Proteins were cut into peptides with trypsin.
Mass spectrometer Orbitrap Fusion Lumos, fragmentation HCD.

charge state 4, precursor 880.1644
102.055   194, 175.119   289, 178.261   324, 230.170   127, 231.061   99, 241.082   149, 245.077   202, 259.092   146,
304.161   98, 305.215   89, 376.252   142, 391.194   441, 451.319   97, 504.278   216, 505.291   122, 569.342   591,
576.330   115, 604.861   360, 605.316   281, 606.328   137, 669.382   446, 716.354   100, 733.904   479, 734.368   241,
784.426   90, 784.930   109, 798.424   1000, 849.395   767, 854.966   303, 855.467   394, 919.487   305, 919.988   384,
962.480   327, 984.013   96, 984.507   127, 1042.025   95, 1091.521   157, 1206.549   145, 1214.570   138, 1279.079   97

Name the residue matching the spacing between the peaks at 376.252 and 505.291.
Observed difference: 129.039. Matching residue: glutamate (E). Residue mass: 129.043.

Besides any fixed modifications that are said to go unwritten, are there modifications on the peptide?
Yep: a TMTpro tag on the N-terminus and a TMTpro tag on K5.

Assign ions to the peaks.
175.12 (y1 +R); 304.16 (y2 +E); 391.19 (y3 +S); 504.28 (y4 +L); 734.37 (y6 +ET); 849.40 (y7 +D); 962.48 (y8 +L); 1091.52 (y9 +E); 1206.55 (y10 +D); 376.25 (b1 +[TMTpro]-A); 505.29 (b2 +E); 576.33 (b3 +A); 569.34 (b5++ +EK[TMTpro]); 604.86 (b6++ +A); 669.38 (b7++ +E); 733.90 (b8++ +E); 798.42 (b9++ +E); 854.97 (b10++ +L); 919.49 (b11++ +E); 984.01 (b12++ +E); 716.35 (y6-H2O); 231.06 (int(DD)); 241.08 (int(EE-H2O)); 245.08 (int(ED)); 259.09 (int(EE)); 102.06 (immonium E); 305.22 (tag ion); 855.47 (b10++ M+1); 919.99 (b11++ M+1); 984.51 (b12++ M+1)

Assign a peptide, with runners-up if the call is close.
[TMTpro]-AEAEK[TMTpro]AEEELEEDDDDELDETLSER
Confidence: 99%